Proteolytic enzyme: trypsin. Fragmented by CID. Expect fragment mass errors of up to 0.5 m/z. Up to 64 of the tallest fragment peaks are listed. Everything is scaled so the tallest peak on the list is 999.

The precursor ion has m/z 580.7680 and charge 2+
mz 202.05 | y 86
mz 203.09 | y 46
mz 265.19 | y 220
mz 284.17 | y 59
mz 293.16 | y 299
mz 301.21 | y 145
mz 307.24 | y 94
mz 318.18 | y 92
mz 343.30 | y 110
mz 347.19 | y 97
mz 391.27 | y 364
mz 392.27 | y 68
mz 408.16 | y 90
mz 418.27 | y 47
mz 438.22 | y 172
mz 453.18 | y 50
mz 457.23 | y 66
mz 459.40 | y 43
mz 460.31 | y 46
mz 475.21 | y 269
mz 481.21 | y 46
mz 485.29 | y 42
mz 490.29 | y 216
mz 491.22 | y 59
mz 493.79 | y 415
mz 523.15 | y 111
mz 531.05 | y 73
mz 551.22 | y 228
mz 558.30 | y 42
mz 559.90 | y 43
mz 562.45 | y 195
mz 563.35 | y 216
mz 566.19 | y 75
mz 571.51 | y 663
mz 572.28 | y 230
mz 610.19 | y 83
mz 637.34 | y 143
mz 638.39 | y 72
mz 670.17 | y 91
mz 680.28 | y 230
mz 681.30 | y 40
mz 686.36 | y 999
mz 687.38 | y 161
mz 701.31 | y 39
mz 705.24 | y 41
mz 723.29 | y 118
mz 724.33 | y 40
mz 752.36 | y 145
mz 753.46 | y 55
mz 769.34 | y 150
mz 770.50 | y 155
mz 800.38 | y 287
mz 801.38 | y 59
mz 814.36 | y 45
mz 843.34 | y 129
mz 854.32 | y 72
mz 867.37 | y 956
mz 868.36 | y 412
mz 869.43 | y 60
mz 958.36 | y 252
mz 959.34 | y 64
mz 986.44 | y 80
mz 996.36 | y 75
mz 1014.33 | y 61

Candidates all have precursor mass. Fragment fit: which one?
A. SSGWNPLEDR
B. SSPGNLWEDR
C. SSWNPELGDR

It is C, SSWNPELGDR. In terms of matched b and y ions, the counts are 3 for A, 2 for B and 11 for C.

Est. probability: 99%
Fragment assignments: 686.36 [y6], 571.51 [precursor-H2O²⁺], 493.79 [y8²⁺], 800.38 [y7], 475.21 [b4], 687.38 [y6+i], 343.30 [b3-H2O], 347.19 [y3], 986.44 [y8 or b9], 854.32 [b8-NH3], 457.23 [b4-H2O], 801.38 [y7+i], 460.31 [y4], 814.36 [b7], 701.31 [b6]